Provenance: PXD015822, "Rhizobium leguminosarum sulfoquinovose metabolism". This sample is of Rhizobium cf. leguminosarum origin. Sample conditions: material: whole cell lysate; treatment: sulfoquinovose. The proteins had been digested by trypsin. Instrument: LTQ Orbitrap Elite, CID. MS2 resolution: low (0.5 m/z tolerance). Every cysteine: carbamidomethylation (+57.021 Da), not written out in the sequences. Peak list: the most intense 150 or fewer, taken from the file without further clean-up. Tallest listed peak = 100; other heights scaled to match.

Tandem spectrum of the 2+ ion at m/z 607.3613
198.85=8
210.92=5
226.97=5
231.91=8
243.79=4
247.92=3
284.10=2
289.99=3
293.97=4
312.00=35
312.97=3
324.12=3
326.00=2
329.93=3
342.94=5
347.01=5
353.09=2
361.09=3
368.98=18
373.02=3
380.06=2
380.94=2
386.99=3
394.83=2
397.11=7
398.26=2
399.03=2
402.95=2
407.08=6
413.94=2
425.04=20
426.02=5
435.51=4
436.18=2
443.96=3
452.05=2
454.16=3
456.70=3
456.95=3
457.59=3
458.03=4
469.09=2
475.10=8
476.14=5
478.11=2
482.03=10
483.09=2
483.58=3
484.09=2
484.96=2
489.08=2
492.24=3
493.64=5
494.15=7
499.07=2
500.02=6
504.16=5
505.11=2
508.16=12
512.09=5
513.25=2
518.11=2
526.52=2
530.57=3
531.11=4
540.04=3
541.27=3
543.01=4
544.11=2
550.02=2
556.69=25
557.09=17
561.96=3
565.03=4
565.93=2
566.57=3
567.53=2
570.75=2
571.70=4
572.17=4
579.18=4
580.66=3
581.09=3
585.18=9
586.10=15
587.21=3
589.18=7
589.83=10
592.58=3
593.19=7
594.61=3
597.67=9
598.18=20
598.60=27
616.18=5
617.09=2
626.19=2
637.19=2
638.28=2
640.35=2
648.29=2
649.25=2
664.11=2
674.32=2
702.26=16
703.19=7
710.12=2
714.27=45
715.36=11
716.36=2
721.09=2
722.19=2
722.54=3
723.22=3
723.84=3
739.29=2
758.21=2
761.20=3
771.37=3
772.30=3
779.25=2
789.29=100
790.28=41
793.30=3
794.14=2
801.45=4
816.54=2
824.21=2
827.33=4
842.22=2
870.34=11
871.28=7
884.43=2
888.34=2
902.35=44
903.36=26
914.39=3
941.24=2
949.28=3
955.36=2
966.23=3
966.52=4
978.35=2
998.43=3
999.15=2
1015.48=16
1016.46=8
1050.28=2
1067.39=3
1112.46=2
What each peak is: 247.92 y2, 361.09 y3, 475.10 y4, 702.26 y6, 789.29 y7, 902.35 y8, 1015.48 y9, 508.16 y9²⁺, 1112.46 y10, 556.69 y10²⁺, 198.85 b2, 312.00 b3, 425.04 b4, 512.09 b5, 739.29 b7, 1067.39 b10, 585.18 y5-H2O, 586.10 y5-NH3, 998.43 y9-NH3, 293.97 b3-H2O, 407.08 b4-H2O, 494.15 b5-H2O, 593.19 b6-H2O, 397.11 a4, 598.18 precursor-H2O²⁺, 426.02 b4 M+1, 587.21 y5-NH3 M+1, 703.19 y6 M+1, 790.28 y7 M+1, 903.36 y8 M+1, 1016.46 y9 M+1
Suggested sequence: TPIISVQNLTK 99%
Modifications: none
Chemical formula: C54H96N14O17
Theoretical neutral mass: 1212.7078 Da
Bonds covered: 9 of 10
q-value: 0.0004
Observed mass: 1212.708 Da
Stretches of unproven order: V6-Q7